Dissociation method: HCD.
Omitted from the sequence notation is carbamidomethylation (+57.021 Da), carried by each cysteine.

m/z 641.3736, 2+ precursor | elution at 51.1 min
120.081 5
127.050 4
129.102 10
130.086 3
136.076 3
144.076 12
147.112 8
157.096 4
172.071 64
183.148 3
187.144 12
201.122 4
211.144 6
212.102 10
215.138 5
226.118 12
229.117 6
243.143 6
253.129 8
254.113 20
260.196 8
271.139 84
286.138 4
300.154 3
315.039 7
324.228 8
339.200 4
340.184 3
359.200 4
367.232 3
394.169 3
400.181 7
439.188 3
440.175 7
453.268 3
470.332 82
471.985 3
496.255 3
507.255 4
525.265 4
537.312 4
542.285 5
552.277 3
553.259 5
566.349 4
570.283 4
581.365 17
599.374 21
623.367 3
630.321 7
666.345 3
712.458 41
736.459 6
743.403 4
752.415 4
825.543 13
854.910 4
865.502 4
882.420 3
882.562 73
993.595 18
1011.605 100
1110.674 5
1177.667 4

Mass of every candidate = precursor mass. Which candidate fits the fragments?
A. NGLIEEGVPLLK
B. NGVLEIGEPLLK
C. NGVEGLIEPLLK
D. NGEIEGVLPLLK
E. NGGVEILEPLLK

C, NGVEGLIEPLLK.

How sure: 0.99
Assigned peaks: y1 147.11; y2 260.20; y4 470.33; y5 599.37; y6 712.46; y7 825.54; y8 882.56; y9 1011.61; y10 1110.67; b2 172.07; b3 271.14; b4 400.18; b6 570.28; y1-H2O 129.10; y1-NH3 130.09; y5-H2O 581.37; y9-H2O 993.60; b3-H2O 253.13; b3-NH3 254.11; b5-H2O 439.19; b5-NH3 440.18; b6-H2O 552.28; b6-NH3 553.26; b7-NH3 666.35; a2 144.08; a3 243.14; int(GV) 157.10; int(PL-CO) 183.15; int(VE-CO) 201.12; int(PL) 211.14; int(VE) 229.12; int(GVE) 286.14; int(EGL) 300.15; int(PLL) 324.23; int(IEP) 340.18; int(LIEP) 453.27